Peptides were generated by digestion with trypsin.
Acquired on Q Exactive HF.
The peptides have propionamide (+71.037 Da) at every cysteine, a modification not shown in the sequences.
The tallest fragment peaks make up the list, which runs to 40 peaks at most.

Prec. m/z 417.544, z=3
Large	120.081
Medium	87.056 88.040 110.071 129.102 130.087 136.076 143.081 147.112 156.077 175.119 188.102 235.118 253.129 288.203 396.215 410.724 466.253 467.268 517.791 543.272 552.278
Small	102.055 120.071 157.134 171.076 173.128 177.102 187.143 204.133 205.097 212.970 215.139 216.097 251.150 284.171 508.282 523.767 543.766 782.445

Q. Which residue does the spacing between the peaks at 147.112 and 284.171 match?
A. That is a gap of 137.059, so it matches histidine (H) (residue mass 137.059).

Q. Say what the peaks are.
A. 87.056 -> imm. N; 88.040 -> imm. D; 102.055 -> imm. E; 110.071 -> imm. H; 120.081 -> imm. F; 129.102 -> y1-18; 130.087 -> y1-17; 136.076 -> imm. Y; 147.112 -> y1; 177.102 -> a2; 205.097 -> b2; 251.150 -> int LH; 284.171 -> y2; 466.253 -> y7^2; 508.282 -> y4-18; 523.767 -> y8^2; 543.272 -> y9-18^2; 543.766 -> y9-17^2; 552.278 -> y9^2

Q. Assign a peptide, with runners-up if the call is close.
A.
1. FGDYNKELHK	very strong

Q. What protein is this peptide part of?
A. Ezrin (EZR, P31976), residues 134 to 143.

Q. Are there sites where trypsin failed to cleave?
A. 1 skipped, after K6.

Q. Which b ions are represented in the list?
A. b2.

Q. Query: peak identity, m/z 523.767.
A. What appears at m/z 523.767 is y8^2, namely the last 8 residues (DYNKELHK), charge 2+.